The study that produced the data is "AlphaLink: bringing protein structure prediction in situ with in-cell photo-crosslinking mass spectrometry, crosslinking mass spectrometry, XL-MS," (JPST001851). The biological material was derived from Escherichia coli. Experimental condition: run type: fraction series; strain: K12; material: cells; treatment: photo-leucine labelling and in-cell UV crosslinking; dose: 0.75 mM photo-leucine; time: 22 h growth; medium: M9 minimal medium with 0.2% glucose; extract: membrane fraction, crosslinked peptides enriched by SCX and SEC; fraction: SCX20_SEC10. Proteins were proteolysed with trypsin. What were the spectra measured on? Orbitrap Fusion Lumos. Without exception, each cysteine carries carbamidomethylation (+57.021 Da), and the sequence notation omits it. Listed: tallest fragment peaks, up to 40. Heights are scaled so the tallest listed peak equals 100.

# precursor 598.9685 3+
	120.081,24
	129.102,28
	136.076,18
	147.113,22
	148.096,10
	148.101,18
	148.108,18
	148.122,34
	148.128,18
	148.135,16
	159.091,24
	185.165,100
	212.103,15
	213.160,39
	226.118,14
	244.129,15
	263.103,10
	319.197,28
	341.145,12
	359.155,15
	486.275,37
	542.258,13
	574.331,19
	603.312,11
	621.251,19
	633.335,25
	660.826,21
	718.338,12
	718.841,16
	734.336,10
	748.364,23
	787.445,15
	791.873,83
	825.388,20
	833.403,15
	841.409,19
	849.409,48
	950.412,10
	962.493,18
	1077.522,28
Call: IVFDDKDITDWQTAK
Match probability: 99%
Modified residues: none
Molecular formula: C81H123N19O27
Calculated mass: 1793.8836 Da
From protein: High-affinity branched-chain amino acid transport ATP-binding protein LivF (livF, P22731)
Organism: Escherichia coli
Neutral mass: 1793.884 Da
Matched peaks:
F immonium	120.081
y1-H2O	129.102
y1	147.113
W immonium	159.091
a2	185.165
b2	213.160
int DK	244.129
int FD	263.103
y3	319.197
int DDK	359.155
y10²⁺	603.312
y5	633.335
y11²⁺	660.826
y12²⁺	718.338
y12²⁺ isotope	718.841
y6	748.364
y13²⁺	791.873
b7	833.403
y14²⁺	841.409
y7	849.409
y8	962.493
y9	1077.522